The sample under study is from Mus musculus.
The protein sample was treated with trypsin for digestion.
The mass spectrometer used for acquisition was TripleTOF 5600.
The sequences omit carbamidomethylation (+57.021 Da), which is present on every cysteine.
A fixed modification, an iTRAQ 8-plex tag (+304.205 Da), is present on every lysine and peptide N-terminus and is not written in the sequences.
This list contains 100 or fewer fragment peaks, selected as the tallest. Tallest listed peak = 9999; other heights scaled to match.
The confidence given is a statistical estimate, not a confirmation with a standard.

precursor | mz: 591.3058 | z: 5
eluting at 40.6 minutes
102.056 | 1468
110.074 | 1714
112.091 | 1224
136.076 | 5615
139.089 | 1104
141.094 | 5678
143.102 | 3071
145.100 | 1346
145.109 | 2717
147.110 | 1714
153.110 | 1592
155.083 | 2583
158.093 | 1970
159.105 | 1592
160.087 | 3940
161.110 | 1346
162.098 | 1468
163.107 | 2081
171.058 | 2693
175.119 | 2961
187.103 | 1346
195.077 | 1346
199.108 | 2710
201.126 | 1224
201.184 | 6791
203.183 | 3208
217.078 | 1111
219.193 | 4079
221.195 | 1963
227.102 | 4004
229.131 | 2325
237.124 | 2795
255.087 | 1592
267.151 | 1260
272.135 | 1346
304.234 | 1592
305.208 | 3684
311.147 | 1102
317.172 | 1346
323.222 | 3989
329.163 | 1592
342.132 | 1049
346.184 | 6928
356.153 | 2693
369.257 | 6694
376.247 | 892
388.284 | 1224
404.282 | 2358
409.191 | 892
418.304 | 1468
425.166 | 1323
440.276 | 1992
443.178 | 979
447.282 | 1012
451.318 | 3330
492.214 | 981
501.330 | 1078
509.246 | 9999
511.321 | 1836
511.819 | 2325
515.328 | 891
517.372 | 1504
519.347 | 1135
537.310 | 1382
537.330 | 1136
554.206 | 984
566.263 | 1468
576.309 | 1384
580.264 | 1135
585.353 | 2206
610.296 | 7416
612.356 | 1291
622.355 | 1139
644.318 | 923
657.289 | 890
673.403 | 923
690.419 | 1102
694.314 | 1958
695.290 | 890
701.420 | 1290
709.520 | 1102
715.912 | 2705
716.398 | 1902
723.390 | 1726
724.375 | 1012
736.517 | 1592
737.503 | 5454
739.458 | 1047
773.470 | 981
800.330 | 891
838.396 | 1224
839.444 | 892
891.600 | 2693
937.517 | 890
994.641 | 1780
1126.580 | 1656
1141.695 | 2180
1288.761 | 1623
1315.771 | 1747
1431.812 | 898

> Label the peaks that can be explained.
102.06 [imm E], 136.08 [imm Y], 158.09 [y1-NH3], 175.12 [y1], 272.14 [y2-NH3], 329.16 [y3-NH3], 346.18 [y3], 369.26 [b1^2], 409.19 [int FFN], 443.18 [int PEES], 492.21 [y4-NH3], 509.25 [y4], 511.82 [b4^2], 580.26 [int PGMFF], 585.35 [b5^2], 610.30 [y5], 709.52 [a1], 715.91 [b7^2], 723.39 [y6], 737.50 [b1], 838.40 [y7], 891.60 [b3]

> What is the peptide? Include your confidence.
KPGMFFNPEESELDLTYGNR
Estimated confidence: confident